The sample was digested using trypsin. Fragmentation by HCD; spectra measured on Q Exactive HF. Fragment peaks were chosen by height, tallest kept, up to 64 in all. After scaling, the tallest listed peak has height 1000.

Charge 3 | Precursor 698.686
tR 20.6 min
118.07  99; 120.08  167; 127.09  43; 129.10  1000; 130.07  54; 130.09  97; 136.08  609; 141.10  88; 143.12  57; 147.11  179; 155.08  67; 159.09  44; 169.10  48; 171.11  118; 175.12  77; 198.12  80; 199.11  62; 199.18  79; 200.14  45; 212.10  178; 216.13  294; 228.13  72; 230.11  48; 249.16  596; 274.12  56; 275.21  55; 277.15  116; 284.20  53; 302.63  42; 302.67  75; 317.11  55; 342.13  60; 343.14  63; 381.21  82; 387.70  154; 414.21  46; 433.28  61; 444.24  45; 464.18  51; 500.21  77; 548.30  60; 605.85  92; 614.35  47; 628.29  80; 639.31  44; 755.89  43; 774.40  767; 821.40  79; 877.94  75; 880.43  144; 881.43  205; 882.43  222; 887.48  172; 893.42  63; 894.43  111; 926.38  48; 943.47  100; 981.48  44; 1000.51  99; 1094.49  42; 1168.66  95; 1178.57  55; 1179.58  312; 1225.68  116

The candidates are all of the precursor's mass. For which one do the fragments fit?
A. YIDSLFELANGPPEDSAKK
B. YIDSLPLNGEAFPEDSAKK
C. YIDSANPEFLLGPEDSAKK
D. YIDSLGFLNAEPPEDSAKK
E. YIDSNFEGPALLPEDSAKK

The answer is E. Matched b and y ions: 8 for A, 8 for B, 7 for C, 8 for D and 13 for E.

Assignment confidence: 99%
Identified fragments: 120.08 [imm(F)], 127.09 [internal GP-CO], 129.10 [y(1)-H2O], 130.09 [y(1)-NH3], 136.08 [imm(Y)], 141.10 [internal PA-CO], 147.11 [y(1)], 155.08 [internal GP], 169.10 [internal PA], 200.14 [internal AK], 249.16 [a(2)], 275.21 [y(2)], 277.15 [b(2)], 317.11 [internal DSN], 342.13 [internal PED], 387.70 [y(7)(2+)], 433.28 [y(4)], 444.24 [y(8)(2+)], 464.18 [internal DSNF], 548.30 [y(5)], 628.29 [internal PEDSAK], 774.40 [y(7)], 887.48 [y(8)], 926.38 [b(8)], 1094.49 [b(10)], 1168.66 [y(11)], 1225.68 [y(12)]